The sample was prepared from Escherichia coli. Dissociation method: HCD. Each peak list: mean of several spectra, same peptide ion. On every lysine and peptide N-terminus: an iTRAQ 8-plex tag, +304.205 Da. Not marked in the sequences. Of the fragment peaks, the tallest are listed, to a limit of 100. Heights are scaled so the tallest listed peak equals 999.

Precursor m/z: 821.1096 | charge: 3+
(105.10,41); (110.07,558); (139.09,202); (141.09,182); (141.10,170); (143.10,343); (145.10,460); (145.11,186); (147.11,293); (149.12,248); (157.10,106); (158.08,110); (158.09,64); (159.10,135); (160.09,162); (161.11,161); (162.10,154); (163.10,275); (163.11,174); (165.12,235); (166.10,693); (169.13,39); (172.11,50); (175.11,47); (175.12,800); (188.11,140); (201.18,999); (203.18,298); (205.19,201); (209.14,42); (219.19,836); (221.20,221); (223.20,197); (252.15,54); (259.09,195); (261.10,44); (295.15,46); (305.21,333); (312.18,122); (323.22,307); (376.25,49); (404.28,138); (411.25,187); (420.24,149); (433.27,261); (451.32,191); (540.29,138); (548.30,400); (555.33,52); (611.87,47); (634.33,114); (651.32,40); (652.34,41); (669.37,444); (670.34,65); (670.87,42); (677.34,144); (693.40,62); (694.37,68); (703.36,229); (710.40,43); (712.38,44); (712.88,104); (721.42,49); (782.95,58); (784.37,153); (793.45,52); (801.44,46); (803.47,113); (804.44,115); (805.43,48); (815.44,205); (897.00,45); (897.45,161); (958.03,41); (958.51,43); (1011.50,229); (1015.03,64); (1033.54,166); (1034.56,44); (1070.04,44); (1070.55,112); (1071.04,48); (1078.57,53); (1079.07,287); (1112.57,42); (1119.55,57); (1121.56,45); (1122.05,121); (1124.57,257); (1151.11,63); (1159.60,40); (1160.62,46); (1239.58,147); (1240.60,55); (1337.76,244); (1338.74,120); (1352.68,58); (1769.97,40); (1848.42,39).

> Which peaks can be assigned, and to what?
y(1) = 175.12 | y(2) = 312.18 | y(3) = 411.25 | y(4) = 540.29 | y(6) = 784.37 | y(7) = 897.45 | y(8) = 1011.50 | y(9) = 1124.57 | y(10) = 1239.58 | y(11) = 1352.68 | y(14)^2+ = 1015.03 | b(1) = 433.27 | b(2) = 548.30 | b(3) = 677.34 | b(4)^2+ = 555.33 | b(5)^2+ = 611.87 | b(6) = 1337.76 | b(6)^2+ = 669.37 | b(8)^2+ = 782.95 | b(10)^2+ = 897.00 | y(1)-17 = 158.09 | y(2)-17 = 295.15 | y(5)-18 = 651.32 | precursor-17^3+ = 815.44 | imm(H) = 110.07 | whole tag = 305.21 | y(10) isotope = 1240.60

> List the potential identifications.
QDEKLDINIDEEVHR - 99%

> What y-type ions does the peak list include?
y1, y2, y3, y4, y6, y7, y8, y9, y10, y11 and y14.

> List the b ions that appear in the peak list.
b1, b2, b3, b4, b5, b6, b8 and b10.

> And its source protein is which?
Acetyl-coenzyme A carboxylase carboxyl transferase subunit alpha (accA, P0ABD5), residues 28 to 42.

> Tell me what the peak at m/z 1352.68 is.
Ion y(11) is the peak at m/z 1352.68: the last 11 residues (LDINIDEEVHR), charge 1+.